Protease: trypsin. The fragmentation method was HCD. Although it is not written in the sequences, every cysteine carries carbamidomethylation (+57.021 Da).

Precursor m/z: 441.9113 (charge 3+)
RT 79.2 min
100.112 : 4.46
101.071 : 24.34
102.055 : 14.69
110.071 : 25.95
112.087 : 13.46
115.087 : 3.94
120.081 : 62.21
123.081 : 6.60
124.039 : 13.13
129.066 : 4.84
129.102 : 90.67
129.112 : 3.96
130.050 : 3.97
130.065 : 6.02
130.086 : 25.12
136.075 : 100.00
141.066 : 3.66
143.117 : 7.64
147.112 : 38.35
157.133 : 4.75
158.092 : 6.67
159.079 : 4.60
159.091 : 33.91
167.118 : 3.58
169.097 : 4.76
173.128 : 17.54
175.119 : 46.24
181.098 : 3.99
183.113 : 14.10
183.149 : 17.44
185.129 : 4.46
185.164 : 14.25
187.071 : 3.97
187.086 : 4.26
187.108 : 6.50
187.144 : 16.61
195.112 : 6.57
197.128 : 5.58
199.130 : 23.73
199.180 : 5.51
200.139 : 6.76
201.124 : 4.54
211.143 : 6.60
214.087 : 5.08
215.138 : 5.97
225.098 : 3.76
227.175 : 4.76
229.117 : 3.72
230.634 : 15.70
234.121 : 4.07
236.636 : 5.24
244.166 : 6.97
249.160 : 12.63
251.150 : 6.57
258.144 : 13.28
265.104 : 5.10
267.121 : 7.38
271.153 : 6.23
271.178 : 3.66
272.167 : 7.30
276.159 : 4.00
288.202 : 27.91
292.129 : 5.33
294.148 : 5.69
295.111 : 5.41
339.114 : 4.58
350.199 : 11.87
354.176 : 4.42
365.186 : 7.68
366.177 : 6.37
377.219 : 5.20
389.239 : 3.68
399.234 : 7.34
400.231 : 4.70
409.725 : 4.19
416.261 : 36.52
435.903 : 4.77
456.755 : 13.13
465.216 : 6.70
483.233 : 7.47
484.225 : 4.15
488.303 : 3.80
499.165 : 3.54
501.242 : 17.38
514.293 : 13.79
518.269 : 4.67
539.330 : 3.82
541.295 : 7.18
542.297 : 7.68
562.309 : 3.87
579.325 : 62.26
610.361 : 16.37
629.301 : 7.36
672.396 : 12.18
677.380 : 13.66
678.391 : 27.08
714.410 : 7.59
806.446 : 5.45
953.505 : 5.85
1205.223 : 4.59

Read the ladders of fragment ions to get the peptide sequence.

Neutral mass 1322.712 Da (precursor m/z 441.9113, 3+).

y-ion ladder, read starting at the C-terminus, from H2O plus a proton (19.018):
y1 175.119: +156.101 = R
y2 288.202: +113.083 = L/I
y3 416.261: +128.059 = Q
y4 579.325: +163.064 = Y
y5 678.391: +99.066 = V
y6 806.446: +128.055 = Q
y7 953.505: +147.059 = F
Subtracting the last y ion from MH+: 370.21 = a gap, not read here

Partial sequence: [370.21 Da]FQVYQLR. I and L are not distinguished.

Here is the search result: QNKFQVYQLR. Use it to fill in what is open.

QNK weighs 370.196, for the gap of 370.21.
Whole peptide: calculated 1322.710 Da, measured 1322.712.

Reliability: 0.99
Assignments: 136.075 [imm(Y)], 579.325 [y4], 120.081 [imm(F)], 175.119 [y1], 416.261 [y3], 288.202 [y2], 678.391 [y5], 101.071 [a1], 501.242 [b4-17], 112.087 [imm(R-17)], 629.301 [b5-17], 399.234 [y3-17], 158.092 [y1-17], 953.505 [y7], 806.446 [y6], 435.903 [p-18^3], 518.269 [b4], 354.176 [b3-17], 129.112 [imm(R)], 225.098 [b2-18], 271.178 [y2-17]